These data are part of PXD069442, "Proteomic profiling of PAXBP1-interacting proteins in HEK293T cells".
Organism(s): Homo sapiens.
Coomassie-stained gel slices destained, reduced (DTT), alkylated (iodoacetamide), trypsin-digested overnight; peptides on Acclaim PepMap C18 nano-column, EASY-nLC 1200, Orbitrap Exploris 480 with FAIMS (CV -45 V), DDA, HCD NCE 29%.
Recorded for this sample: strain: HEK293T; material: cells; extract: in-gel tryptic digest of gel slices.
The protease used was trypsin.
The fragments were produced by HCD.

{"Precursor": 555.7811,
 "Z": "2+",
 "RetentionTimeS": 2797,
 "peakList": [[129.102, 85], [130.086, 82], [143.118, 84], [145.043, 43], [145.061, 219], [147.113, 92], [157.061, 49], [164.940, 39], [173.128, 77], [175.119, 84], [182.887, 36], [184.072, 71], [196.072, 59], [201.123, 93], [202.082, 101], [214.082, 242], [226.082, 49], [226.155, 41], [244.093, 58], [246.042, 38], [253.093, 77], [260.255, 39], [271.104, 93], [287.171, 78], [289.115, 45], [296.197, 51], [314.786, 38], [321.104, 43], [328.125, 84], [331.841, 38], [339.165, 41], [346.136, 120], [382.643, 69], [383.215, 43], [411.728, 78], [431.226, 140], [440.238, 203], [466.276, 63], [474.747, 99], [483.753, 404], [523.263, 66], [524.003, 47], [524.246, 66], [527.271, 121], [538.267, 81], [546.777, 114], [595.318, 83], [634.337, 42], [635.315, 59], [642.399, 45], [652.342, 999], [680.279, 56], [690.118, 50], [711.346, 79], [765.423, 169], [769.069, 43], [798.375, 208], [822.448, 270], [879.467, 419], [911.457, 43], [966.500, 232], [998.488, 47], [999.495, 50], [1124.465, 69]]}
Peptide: GSSGGIGERYK (prob. 0.99)
Modifications: none | Chemical formula: C46H75N15O17 | Precursor mass error: +1.0 ppm | Bond coverage: 9 of 10 | Protein: PAX3- and PAX7-binding protein 1 (PAXBP1, Q9Y5B6) | Species: Homo sapiens | Termini: one end was not made by the enzyme | Order taken from the database: R9-Y10
Peak annotations: y1 = 147.113 | y3 = 466.276 | y4 = 595.318 | y5 = 652.342 | y6 = 765.423 | y6++ = 383.215 | y7 = 822.448 | y7++ = 411.728 | y8 = 879.467 | y8++ = 440.238 | y9 = 966.500 | y9++ = 483.753 | y10++ = 527.271 | b2 = 145.061 | b4 = 289.115 | b5 = 346.136 | y1-H2O = 129.102 | y1-NH3 = 130.086 | y5-H2O = 634.337 | y5-NH3 = 635.315 | y9-H2O++ = 474.747 | b3-H2O = 214.082 | b4-H2O = 271.104 | b5-H2O = 328.125 | precursor-H2O++ = 546.777 | int(SGG-H2O) = 184.072 | int(SGG) = 202.082